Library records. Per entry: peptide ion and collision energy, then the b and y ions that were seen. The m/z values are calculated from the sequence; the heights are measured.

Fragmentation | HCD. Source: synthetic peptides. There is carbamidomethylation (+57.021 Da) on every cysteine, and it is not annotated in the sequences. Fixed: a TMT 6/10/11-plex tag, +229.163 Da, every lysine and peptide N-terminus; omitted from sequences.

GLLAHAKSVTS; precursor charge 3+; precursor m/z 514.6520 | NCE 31
(106.050 135) [y1]
(207.098 811) [y2]
(361.232 7837) [b5 2+]
(396.750 3378) [b6 2+]
(400.276 946) [b2]
(479.780 2297) [y7 2+]
(513.360 2432) [b3]
(575.379 1486) [b7 2+]
(584.397 9999) [b4]
(618.895 946) [b8 2+]
(668.429 946) [b9 2+]
(721.456 405) [b5]
(750.456 2567) [y5]
(821.493 4459) [y6]
(958.552 405) [y7]

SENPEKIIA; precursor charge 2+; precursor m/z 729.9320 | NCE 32
(317.202 900) [b1]
(446.245 1999) [b2]
(560.288 2300) [b3]
(571.835 400) [y8 2+]
(572.324 4599) [b6 2+]
(628.866 9101) [b7 2+]
(657.341 100) [b4]
(673.481 900) [y4]
(685.408 9999) [b8 2+]
(786.383 800) [b5]
(802.524 100) [y5]
(899.576 1500) [y6]
(1013.619 700) [y7]
(1142.662 300) [y8]
(1143.641 100) [b6]

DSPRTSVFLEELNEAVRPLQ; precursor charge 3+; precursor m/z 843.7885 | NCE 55
(147.076 5297) [y1]
(260.160 2800) [y2]
(343.195 1200) [b4 2+]
(345.197 9999) [b1]
(393.719 300) [b5 2+]
(432.229 8197) [b2]
(437.235 1100) [b6 2+]
(486.769 700) [b7 2+]
(513.314 600) [y4]
(529.282 700) [b3]
(560.303 1600) [b8 2+]
(616.845 700) [b9 2+]
(681.367 1100) [b10 2+]
(683.420 500) [y6]
(685.383 300) [b4]
(745.888 400) [b11 2+]
(786.431 100) [b5]
(873.463 200) [b6]
(926.505 200) [y8]
(972.531 200) [b7]
(1119.600 400) [b8]

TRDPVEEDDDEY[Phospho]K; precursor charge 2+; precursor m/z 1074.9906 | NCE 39
(331.218 800) [b1]
(376.276 3300) [y1]
(487.319 2199) [b2]
(602.346 9999) [b3]
(619.305 1999) [y2]
(643.807 100) [b9 2+]
(701.320 400) [b10 2+]
(748.348 2099) [y3]
(765.841 200) [b11 2+]
(798.467 700) [b5]
(863.375 2900) [y4]
(887.356 100) [b12 2+]
(909.885 300) [y12 2+]
(927.510 1700) [b6]
(978.402 1999) [y5]
(1056.552 800) [b7]
(1093.429 500) [y6]
(1171.579 2099) [b8]
(1222.471 300) [y7]
(1286.606 1700) [b9]
(1351.514 100) [y8]
(1401.633 1300) [b10]
(1530.676 200) [b11]
(1547.635 700) [y10]